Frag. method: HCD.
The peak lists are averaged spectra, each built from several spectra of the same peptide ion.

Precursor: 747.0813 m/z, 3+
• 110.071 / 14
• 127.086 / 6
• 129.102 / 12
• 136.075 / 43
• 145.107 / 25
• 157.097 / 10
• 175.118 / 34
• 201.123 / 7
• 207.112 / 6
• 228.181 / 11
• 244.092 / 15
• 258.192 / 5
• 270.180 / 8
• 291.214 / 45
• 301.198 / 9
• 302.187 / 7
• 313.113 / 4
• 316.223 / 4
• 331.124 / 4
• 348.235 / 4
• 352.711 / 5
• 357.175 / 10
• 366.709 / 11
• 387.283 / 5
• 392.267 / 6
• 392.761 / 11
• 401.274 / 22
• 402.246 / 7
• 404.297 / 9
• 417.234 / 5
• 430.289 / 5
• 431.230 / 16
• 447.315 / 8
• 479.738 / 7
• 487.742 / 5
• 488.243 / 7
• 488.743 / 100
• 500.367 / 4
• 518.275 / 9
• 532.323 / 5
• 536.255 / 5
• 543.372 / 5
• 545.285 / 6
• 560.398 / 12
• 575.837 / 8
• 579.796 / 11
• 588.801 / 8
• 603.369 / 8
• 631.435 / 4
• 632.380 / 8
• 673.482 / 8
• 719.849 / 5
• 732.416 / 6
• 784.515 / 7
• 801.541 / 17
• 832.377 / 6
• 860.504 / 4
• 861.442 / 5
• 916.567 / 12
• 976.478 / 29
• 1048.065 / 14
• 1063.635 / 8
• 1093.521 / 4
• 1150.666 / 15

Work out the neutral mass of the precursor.
In daltons, 2238.222, from (m/z − 1.00728) × 3.

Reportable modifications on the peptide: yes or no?
Yes, it bears an iTRAQ 4-plex tag on the N-terminus, an iTRAQ 4-plex tag on K1 and an iTRAQ 4-plex tag on K14.

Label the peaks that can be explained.
175.118 (y1), 447.315 (y2), 560.398 (y3), 673.482 (y4), 801.541 (y5), 401.274 (y5^2), 916.567 (y6), 1063.635 (y7), 532.323 (y7^2), 1150.666 (y8), 575.837 (y8^2), 632.380 (y9^2), 603.369 (b3), 302.187 (b3^2), 732.416 (b4), 366.709 (b4^2), 431.230 (b5^2), 976.478 (b6), 488.743 (b6^2), 545.285 (b7^2), 588.801 (b8^2), 719.849 (b10^2), 430.289 (y2-NH3), 543.372 (y3-NH3), 784.515 (y5-NH3), 392.761 (y5-NH3^2), 479.738 (b6-H2O^2), 579.796 (b8-H2O^2), 201.123 (internal-IS), 244.092 (internal-DQ), 357.175 (internal-DQI), 145.107 (intact tag)

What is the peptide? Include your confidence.
[+144.1021]-K[+144.1021]GEEEDISFDQILK[+144.1021]R - 99%

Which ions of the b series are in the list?
b3, b4, b5, b6, b7, b8 and b10.